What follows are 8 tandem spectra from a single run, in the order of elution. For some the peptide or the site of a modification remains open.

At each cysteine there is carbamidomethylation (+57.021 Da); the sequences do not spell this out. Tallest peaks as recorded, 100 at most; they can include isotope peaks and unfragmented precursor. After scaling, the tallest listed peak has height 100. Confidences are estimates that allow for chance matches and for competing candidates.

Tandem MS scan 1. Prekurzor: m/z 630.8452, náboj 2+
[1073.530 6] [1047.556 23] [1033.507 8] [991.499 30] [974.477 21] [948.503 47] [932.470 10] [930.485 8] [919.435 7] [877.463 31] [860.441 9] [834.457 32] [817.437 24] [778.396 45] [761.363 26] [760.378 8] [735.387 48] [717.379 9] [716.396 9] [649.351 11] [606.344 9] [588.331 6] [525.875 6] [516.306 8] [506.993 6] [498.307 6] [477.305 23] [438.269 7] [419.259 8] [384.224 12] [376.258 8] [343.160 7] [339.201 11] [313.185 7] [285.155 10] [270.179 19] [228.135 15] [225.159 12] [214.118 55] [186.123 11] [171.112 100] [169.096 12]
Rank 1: (carb)-VAVNVEETKTK [0.85] / something else [0.15]
Mods: carbamylation on the N-terminus; Error: +2.9 ppm; Measured neutral mass: 1259.676 Da
Assigned peaks: 171.112 = AV internal; 186.123 = a2; 214.118 = b2; 285.155 = AVN internal; 313.185 = b3; 343.160 = NVE internal; 376.258 = y3; 384.224 = AVNV internal; 477.305 = y4; 588.331 = y5-18; 606.344 = y5; 717.379 = y6-18; 735.387 = y6; 817.437 = y7-17; 834.457 = y7; 930.485 = y8-18; 948.503 = y8; 1047.556 = y9

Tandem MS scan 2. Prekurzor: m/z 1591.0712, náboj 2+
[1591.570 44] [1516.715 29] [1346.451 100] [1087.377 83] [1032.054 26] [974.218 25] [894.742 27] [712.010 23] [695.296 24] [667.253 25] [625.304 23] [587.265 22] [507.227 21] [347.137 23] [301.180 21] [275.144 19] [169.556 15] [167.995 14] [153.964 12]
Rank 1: CVSLEQTCDGVDHCGDGSDEMCCTACR picked at isotope +2 [0.55] / something else [0.45]
Measured neutral mass: 3180.128 Da (M+2 peak)
Assigned peaks: 347.137 = b3; 507.227 = y4; 667.253 = y5; 1087.377 = y8; 1346.451 = y11

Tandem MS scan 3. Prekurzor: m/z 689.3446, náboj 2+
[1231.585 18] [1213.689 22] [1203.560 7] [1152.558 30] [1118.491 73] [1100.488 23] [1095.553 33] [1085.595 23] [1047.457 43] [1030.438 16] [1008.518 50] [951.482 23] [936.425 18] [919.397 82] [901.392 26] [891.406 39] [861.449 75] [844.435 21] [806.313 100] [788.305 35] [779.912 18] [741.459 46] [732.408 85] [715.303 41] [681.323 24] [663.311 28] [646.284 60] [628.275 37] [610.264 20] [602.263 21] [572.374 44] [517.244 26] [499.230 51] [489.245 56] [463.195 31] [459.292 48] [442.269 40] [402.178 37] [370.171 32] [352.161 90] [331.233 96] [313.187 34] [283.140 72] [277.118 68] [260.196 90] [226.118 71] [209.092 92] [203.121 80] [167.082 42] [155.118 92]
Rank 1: KD(-h2o)GSFECIQAIK [0.90]
Mods: dehydration on D2; Error: -0.9 ppm; Measured neutral mass: 1376.675 Da
Assigned peaks: 209.092 = b2-17; 226.118 = b2; 260.196 = y2; 277.118 = FE internal; 283.140 = b3; 313.187 = IQA internal; 331.233 = y3; 352.161 = b4-18; 370.171 = b4; 402.178 = CIQ internal; 442.269 = y4-17; 459.292 = y4; 489.245 = a5; 499.230 = b5-18; 517.244 = b5; 572.374 = y5; 628.275 = b6-18; 646.284 = b6; 732.408 = y6; 788.305 = b7-18; 806.313 = b7; 861.449 = y7; 891.406 = a8; 901.392 = b8-18; 919.397 = b8; 1008.518 = y8; 1030.438 = b9-17; 1047.457 = b9; 1095.553 = y9; 1100.488 = b10-18; 1118.491 = b10; 1231.585 = b11

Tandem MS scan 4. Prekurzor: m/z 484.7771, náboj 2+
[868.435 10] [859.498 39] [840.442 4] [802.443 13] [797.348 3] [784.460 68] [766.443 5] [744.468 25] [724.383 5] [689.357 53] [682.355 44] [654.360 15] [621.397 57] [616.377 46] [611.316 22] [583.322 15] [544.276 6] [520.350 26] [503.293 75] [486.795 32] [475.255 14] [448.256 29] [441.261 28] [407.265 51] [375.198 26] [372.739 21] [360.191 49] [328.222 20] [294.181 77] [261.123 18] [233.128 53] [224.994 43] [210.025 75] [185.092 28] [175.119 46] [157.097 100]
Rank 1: SPYTILFK [0.99]
Mods: none; Error: +1.8 ppm; Measured neutral mass: 967.540 Da
Assigned peaks: 157.097 = a2; 185.092 = b2; 294.181 = y2; 328.222 = TIL internal; 407.265 = y3; 441.261 = y7^2; 475.255 = PYTI internal; 520.350 = y4; 544.276 = b5-18; 621.397 = y5; 766.443 = y6-18; 784.460 = y6

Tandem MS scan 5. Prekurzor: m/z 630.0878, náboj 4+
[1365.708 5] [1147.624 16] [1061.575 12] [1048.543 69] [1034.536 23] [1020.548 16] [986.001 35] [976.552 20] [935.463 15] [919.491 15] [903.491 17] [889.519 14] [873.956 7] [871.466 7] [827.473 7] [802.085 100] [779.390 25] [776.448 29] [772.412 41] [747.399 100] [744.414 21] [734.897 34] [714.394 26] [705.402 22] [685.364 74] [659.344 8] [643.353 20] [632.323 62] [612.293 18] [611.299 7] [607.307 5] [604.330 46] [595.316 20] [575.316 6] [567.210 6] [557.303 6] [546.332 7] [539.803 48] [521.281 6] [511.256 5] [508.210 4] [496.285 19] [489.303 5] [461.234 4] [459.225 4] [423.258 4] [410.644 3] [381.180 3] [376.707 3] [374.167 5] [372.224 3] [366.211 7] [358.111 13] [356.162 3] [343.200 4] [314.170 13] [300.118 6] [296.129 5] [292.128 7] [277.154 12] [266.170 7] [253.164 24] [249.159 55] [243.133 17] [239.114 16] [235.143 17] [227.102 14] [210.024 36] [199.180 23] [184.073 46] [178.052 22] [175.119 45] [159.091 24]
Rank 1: IYLRPEFEVYQSFIAESLRR picked at isotope +1 [0.99]
Mods: none; Measured neutral mass: 2516.322 Da (M+1 peak)
Assigned peaks: 175.119 = y1; 227.102 = PE internal; 249.159 = a2; 266.170 = y4^2; 277.154 = b2; 292.128 = YQ internal; 314.170 = IAE internal; 366.211 = y6^2; 372.224 = b3-18; 496.285 = y8^2; 539.803 = y9^2; 595.316 = y10-17^2; 643.353 = y5-17; 685.364 = y11^2; 714.394 = y6-17; 734.897 = y12^2; 747.399 = y18^3; 827.473 = y7-17; 986.001 = y16^2; 1020.548 = a8; 1048.543 = b8; 1061.575 = y9-17

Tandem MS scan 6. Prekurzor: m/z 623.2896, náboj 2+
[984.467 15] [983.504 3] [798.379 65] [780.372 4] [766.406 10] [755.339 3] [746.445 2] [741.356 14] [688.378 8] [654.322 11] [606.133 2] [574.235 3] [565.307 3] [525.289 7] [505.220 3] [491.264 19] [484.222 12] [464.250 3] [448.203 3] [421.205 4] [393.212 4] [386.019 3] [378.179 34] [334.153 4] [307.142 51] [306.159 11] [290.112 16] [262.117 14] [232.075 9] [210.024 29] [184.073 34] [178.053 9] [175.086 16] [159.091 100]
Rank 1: (carb)-AFWGSYLACK [0.85] / something else [0.15]
Mods: carbamylation on the N-terminus; Error: -0.1 ppm; Measured neutral mass: 1244.565 Da
Assigned peaks: 159.091 = imm. W; 232.075 = AC internal; 262.117 = b2; 290.112 = y2-17; 306.159 = FW-28 internal; 307.142 = y2; 334.153 = FW internal; 378.179 = y3; 421.205 = GSYL internal; 448.203 = b3; 484.222 = y8-17^2; 491.264 = y4; 505.220 = b4; 574.235 = b5-18; 654.322 = y5; 741.356 = y6; 780.372 = y7-18; 798.379 = y7; 984.467 = y8

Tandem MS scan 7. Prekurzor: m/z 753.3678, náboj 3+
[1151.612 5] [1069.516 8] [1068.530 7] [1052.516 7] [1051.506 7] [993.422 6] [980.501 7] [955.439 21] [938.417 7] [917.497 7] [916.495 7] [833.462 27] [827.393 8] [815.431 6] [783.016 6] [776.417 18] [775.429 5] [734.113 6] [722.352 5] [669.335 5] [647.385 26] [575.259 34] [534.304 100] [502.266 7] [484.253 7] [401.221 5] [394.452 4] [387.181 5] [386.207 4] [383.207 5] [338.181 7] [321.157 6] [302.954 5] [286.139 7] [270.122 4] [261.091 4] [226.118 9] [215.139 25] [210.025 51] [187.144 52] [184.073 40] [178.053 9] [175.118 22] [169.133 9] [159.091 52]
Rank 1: TLWTIMEGTDQM(ox)WLPVYR picked at isotope +2 [0.95]
Mods: oxidation on M12; Measured neutral mass: 2257.082 Da (M+2 peak)
Assigned peaks: 159.091 = imm. W; 175.118 = y1; 187.144 = a2; 215.139 = b2; 261.091 = ME internal; 321.157 = y2-17; 338.181 = y2; 383.207 = b3-18; 401.221 = b3; 484.253 = b4-18; 502.266 = b4; 534.304 = y4; 575.259 = QM(ox)WL internal; 647.385 = y5; 833.462 = y6; 980.501 = y7; 1069.516 = y17-17^2

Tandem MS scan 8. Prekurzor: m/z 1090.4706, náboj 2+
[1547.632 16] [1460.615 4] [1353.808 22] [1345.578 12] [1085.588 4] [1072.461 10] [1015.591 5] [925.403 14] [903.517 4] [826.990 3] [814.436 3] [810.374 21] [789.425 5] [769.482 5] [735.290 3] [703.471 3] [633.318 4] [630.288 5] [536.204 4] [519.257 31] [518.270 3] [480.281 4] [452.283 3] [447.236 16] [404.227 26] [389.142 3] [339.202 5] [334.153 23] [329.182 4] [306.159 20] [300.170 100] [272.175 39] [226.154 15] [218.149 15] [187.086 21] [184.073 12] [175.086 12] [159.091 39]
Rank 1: LWFWSDGSEFDYQN(deam)WAK [0.95]
Mods: deamidation on N14; Error: -2.6 ppm; Measured neutral mass: 2178.927 Da
Assigned peaks: 159.091 = imm. W; 218.149 = y2; 272.175 = a2; 300.170 = b2; 306.159 = WF-28 internal; 334.153 = WF internal; 389.142 = WSD internal; 404.227 = y3; 447.236 = b3; 519.257 = y4; 630.288 = y5-17; 633.318 = b4; 810.374 = y6; 925.403 = y7; 1072.461 = y8; 1345.578 = y11; 1460.615 = y12; 1547.632 = y13

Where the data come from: The sample material stems from Salmo salar. Atlantic salmon were fed a fishmeal control diet or diets with soybean meal and/or Candida utilis yeast to study distal intestine responses and plasma proteome changes. Plasma from four fish per diet (fishmeal, soybean meal, soybean meal plus 200 g/kg C. utilis, fishmeal plus 200 g/kg C. utilis) was sampled after 30 days of feeding and analysed by label-free proteomics. Sample conditions: material: blood plasma. Digest: trypsin. Spectra were acquired on Q Exactive.